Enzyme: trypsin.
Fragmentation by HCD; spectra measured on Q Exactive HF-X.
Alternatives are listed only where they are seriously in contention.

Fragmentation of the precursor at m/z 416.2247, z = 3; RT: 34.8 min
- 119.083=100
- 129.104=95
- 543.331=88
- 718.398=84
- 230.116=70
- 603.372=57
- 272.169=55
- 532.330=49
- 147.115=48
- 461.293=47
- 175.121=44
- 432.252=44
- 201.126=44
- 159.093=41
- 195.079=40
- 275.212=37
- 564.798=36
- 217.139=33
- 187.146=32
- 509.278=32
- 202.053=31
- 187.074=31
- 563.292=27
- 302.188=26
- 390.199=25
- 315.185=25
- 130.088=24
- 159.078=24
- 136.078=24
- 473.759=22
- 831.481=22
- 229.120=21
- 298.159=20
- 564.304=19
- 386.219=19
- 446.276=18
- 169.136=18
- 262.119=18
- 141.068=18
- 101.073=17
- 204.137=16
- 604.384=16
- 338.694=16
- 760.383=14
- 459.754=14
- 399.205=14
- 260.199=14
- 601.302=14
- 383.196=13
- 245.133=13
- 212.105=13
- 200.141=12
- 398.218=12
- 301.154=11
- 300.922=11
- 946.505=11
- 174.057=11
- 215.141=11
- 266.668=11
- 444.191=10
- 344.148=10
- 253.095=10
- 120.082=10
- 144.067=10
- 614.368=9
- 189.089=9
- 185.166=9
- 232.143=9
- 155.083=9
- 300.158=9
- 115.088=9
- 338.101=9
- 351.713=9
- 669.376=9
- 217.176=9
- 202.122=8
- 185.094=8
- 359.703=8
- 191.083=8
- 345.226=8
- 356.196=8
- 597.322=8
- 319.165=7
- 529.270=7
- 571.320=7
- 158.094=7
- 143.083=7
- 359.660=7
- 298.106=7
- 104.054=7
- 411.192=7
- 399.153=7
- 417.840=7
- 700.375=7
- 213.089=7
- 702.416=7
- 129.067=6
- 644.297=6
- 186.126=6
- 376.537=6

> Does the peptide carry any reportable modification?
None to report.

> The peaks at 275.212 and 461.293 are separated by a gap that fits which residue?
The interval measures 186.081 and matches tryptophan (W), residue mass 186.079.

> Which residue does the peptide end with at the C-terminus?
Lysine, symbol K.

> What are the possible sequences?
TQADIDAAWKK
Probability correct: 0.99
Other contenders: none in contention

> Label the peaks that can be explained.
129.104 [y1-H2O], 718.398 [y6], 230.116 [b2], 603.372 [y5], 532.330 [y4], 147.115 [y1], 461.293 [y3], 159.093 [immonium W], 275.212 [y2], 564.798 [y10-NH3(2+)], 509.278 [y9(2+)], 302.188 [y5(2+)], 130.088 [y1-NH3], 473.759 [y8(2+)], 831.481 [y7], 564.304 [y10-H2O(2+)], 101.073 [immonium Q], 212.105 [b2-H2O], 301.154 [b3], 946.505 [y8], 266.668 [y4(2+)], 444.191 [internal DAAW], 344.148 [internal DID], 300.158 [internal ADI], 202.122 [a2], 359.703 [y6(2+)], 529.270 [b5], 399.153 [b4-NH3], 213.089 [b2-NH3], 644.297 [b6]

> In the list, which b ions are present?
b2, b3, b5 and b6.

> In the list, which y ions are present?
y1, y2, y3, y4, y5, y6, y7, y8 and y9.

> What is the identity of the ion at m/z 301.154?
m/z 301.154 corresponds to b3, i.e. the first 3 residues (TQA), charge 1+.